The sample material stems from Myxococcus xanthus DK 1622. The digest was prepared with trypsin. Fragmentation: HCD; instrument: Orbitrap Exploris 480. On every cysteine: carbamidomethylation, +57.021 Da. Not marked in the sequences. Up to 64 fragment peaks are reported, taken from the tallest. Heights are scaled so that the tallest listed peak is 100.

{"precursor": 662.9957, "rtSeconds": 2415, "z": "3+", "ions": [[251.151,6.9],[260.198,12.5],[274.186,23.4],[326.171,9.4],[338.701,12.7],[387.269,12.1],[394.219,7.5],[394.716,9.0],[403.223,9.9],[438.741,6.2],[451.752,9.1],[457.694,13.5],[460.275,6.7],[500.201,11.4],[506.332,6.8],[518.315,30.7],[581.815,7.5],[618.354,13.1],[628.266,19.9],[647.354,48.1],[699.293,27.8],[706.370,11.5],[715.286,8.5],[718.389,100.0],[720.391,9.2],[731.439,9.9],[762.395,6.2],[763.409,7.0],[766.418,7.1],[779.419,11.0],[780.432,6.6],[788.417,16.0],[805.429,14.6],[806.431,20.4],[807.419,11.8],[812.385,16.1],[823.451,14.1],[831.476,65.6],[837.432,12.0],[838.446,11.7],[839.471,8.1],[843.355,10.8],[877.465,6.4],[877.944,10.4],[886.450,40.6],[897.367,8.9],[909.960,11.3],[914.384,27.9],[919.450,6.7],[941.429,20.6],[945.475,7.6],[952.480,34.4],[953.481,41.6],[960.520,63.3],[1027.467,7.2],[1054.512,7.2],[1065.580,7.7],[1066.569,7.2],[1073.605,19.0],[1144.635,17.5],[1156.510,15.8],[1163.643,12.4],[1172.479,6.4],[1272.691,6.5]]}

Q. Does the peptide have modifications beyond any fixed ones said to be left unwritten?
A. No reportable modification.

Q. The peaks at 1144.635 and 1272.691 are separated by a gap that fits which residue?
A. The difference is 128.056, which corresponds to glutamine (Q), residue mass 128.059.

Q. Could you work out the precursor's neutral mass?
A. 1985.965 Da, where the mass equals 3 times (m/z − 1.00728).

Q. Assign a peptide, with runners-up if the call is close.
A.
1. SQPDTGEQALEIAEMLVR (confidence 99%)

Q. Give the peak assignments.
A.
- 274.186: y2 +VR
- 387.269: y3 +L
- 518.315: y4 +M
- 647.354: y5 +E
- 718.389: y6 +A
- 831.476: y7 +I
- 960.520: y8 +E
- 1073.605: y9 +L
- 1144.635: y10 +A
- 1272.691: y11 +Q
- 886.450: y16 2+
- 715.286: b7
- 843.355: b8 +Q
- 914.384: b9 +A
- 1027.467: b10 +L
- 1156.510: b11 +E
- 251.151: y4-NH3 2+
- 877.944: y16-NH3 2+
- 897.367: b9-NH3
- 500.201: int. PDTGE

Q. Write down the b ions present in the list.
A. b7, b8, b9, b10 and b11.